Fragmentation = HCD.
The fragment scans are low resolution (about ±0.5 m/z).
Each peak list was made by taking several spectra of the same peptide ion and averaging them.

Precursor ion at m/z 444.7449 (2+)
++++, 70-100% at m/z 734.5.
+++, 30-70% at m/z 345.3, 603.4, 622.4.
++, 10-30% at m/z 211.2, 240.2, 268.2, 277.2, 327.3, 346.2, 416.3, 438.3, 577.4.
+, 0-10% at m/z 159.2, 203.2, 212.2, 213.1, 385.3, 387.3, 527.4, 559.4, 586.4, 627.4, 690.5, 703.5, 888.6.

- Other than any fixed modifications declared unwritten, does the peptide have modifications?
  No, nothing to report.

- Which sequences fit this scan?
  GPIFETPK (prob. 95%)

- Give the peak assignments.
  345.3: y(3), 734.5: y(6), 416.3: y(7) 2+, 268.2: b(3), 327.3: y(3)-H2O, 627.4: b(6)-H2O, 240.2: a(3), 387.3: a(4)